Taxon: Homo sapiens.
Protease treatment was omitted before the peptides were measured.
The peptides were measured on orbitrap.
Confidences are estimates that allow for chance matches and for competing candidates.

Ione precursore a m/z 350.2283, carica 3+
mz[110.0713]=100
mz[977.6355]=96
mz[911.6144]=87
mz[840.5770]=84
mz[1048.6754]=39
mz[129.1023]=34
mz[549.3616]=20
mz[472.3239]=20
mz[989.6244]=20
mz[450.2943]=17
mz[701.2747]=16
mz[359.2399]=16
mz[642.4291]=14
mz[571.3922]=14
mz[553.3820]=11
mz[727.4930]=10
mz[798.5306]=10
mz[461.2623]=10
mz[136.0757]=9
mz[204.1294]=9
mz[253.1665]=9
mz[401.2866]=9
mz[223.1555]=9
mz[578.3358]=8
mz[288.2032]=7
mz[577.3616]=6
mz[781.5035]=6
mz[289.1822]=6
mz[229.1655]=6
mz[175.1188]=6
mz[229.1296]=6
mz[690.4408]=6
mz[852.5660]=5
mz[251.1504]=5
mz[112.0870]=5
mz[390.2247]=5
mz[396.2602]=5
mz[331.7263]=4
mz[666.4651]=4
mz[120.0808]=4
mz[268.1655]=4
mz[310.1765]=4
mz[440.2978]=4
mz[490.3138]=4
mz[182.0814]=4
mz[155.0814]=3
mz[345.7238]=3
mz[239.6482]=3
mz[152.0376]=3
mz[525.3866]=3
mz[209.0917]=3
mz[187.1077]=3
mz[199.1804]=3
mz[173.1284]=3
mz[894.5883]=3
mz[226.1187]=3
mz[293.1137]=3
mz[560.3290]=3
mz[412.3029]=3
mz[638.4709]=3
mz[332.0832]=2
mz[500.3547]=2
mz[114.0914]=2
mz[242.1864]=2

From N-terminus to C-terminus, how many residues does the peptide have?
It contains 9 residues.

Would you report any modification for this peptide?
Modifications to report: none.

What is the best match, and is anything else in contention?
{"HIRAVILRA": "99%"}

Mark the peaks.
* 359.2399 = y3
* 472.3239 = y4
* 571.3922 = y5
* 642.4291 = y6
* 798.5306 = y7
* 911.6144 = y8
* 251.1504 = b2
* 204.1294 = b3^2+
* 239.6482 = b4^2+
* 577.3616 = b5
* 289.1822 = b5^2+
* 690.4408 = b6
* 345.7238 = b6^2+
* 229.1296 = y2-NH3
* 781.5035 = y7-NH3
* 894.5883 = y8-NH3
* 390.2247 = b3-NH3
* 461.2623 = b4-NH3
* 560.3290 = b5-NH3
* 223.1555 = a2
* 549.3616 = a5
* 1048.6754 = precursor
* 440.2978 = int(IRAV)
* 110.0713 = imm H
* 112.0870 = imm R-NH3

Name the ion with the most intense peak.
Peak m/z 110.0713 -> imm H: the immonium ion of histidine.

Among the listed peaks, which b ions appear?
b2, b3, b4, b5 and b6.

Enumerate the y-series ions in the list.
y3, y4, y5, y6, y7 and y8.